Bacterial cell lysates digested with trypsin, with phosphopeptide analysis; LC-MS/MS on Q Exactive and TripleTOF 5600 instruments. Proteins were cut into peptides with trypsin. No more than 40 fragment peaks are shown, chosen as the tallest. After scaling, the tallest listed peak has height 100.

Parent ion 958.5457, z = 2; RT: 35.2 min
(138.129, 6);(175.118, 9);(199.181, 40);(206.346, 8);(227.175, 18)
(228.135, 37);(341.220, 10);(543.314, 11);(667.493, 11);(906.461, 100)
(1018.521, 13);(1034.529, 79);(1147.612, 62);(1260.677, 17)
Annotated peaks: y8 906.461 | y9 1034.529 | y10 1147.612 | a2 199.181 | b2 227.175 | y11 1260.677 | y1 175.118
Hits:
#1 IILTNTLIQPSEIAAYR: fairly high, 90%
Molecular formula: C87H146N22O26
Cleavages seen: 6 of 16
Measured neutral mass: 1915.077 Da